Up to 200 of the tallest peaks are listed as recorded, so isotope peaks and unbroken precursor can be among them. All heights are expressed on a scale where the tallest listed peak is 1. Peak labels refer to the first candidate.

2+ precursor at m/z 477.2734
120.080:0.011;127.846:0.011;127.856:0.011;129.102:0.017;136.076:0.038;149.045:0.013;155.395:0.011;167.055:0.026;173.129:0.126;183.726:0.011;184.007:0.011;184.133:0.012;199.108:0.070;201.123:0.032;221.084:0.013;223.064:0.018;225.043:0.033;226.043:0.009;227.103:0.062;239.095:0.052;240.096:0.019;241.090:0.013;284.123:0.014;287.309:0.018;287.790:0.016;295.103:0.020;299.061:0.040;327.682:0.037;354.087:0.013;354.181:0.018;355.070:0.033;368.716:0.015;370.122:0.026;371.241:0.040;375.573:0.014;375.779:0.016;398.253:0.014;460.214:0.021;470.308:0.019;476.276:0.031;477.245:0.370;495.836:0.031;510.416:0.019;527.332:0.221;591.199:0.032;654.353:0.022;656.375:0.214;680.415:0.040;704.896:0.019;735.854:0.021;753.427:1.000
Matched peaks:
- 371.241: y3 +PRV
- 470.308: y4 +V
- 527.332: y5 +G
- 656.375: y6 +E
- 753.427: y7 +P
- 201.123: b2 +SL
- 173.129: a2
- 199.108: internal PE-CO
- 227.103: internal PE
- 284.123: internal PEG
Candidates:
- SLPEGVPRV 99%
Molecular formula: C42H72N12O13
Theoretical neutral mass: 952.5342 Da
Error: -2.0 ppm
Share of listed intensity explained: 60%
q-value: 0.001
Source protein: Protocadherin-17 (PCDH17, O14917)
Residues: 687-695

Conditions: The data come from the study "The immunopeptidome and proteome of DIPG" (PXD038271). organism=Homo sapiens. Immunopeptidomics of patient-derived diffuse intrinsic pontine glioma (DIPG) cell lines to find HLA class I-presented peptide targets for immunotherapy. Four HLA-A*02:01-positive cell lines were lysed and HLA complexes captured sequentially, first with the anti-HLA-A2 antibody BB7.2, then with the pan class I antibody W6/32, giving one run per antibody per line. The sample: strain: SU-DIPG43; material: cultured cells; health: diffuse intrinsic pontine glioma; medium: tumor stem medium; extract: HLA-A2 peptide pull-down (BB7.2); method: Q Exactive Plus, nanoLC-MS/MS DDA. No protease step here; the peptides were measured undigested.